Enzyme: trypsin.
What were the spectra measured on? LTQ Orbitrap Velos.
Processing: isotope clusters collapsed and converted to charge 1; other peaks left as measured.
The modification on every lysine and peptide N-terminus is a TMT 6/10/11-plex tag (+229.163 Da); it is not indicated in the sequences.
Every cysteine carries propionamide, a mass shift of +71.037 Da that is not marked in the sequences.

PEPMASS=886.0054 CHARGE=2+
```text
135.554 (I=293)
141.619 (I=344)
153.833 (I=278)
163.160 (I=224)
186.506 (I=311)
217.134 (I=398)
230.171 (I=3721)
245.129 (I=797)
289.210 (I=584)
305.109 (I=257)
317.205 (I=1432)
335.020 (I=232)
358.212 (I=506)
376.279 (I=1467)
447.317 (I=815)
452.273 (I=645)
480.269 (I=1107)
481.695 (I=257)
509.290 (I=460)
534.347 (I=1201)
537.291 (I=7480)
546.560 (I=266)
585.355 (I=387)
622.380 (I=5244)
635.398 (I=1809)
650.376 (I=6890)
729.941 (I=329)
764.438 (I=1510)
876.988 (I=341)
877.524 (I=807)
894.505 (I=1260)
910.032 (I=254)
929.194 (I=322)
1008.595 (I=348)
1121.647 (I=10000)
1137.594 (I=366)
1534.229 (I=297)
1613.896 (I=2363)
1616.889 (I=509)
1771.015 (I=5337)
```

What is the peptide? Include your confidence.
1. SYGIPFIETSAK (0.99)

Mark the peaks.
y_1 376.279
y_2 447.317
y_3 534.347
y_4 635.398
y_5 764.438
y_6 877.524
y_8 1121.647
b_1 317.205
b_2 480.269
b_3 537.291
b_4 650.376
b_6 894.505
a_1 289.210
a_2 452.273
a_4 622.380
precursor 1771.015
PF-CO internal 217.134
PF internal 245.129
IPF internal 358.212
cleaved tag 230.171

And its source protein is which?
GTPase KRas (Kras, P32883), residues 136 to 147; it is shared, with other genes numbering 1.

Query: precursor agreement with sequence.
The expected m/z is 886.0057, making the error -0.4 ppm.

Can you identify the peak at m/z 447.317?
mz=447.317; ion=y_2; description=the last 2 residues (AK), charge 1+

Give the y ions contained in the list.
y1, y2, y3, y4, y5, y6 and y8.